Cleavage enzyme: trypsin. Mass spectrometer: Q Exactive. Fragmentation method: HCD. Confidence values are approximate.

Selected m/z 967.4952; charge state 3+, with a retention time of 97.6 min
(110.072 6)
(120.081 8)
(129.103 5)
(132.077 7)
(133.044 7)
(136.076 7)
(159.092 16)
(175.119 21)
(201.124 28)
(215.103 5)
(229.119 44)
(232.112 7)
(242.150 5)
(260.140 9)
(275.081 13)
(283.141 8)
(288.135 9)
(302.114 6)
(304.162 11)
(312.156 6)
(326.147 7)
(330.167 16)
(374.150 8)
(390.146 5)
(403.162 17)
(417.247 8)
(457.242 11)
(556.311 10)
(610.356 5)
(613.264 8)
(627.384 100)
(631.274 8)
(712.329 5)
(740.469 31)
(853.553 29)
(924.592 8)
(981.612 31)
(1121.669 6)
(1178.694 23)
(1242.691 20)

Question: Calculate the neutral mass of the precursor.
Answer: First m/z − 1.00728, then × 3: 2899.464 Da.

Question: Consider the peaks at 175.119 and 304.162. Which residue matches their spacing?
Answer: Gap of 129.043 observed, consistent with residue mass 129.043 for glutamate (E).

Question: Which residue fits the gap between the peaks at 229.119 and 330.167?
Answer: Subtraction gives 101.048, which matches the residue mass of threonine (T) (101.048).

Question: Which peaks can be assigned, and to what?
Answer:
y1: 175.119
y2: 304.162
y3: 417.247
y5: 627.384
y6: 740.469
y7: 853.553
y8: 924.592
y9: 981.612
y12: 1242.691
b2: 229.119
b3: 330.167
b5: 631.274
y5-NH3: 610.356
y10-NH3 2+: 556.311
y11-CH4SO: 1121.669
y12-CH4SO: 1178.694
b3-H2O: 312.156
b5-H2O: 613.264
b6-H2O: 712.329
a2: 201.124
int. DV: 215.103
int. GAL: 242.150
int. TW-CO: 260.140
int. NC(cam): 275.081
int. TW: 288.135
int. WD: 302.114
int. VNC(cam): 374.150
int. TWD: 403.162
int. DVK(gg): 457.242
immonium C(cam): 133.044
immonium W: 159.092

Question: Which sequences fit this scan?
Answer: VETWDVK(gg)DVVNC(cam)VGGM(ox)GALLPLLER
Posterior probability: 0.99

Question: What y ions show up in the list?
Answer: y1, y2, y3, y5, y6, y7, y8, y9 and y12.

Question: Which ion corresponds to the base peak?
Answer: The ion at m/z 627.384 is y5, corresponding to the last 5 residues (PLLER), charge 1+.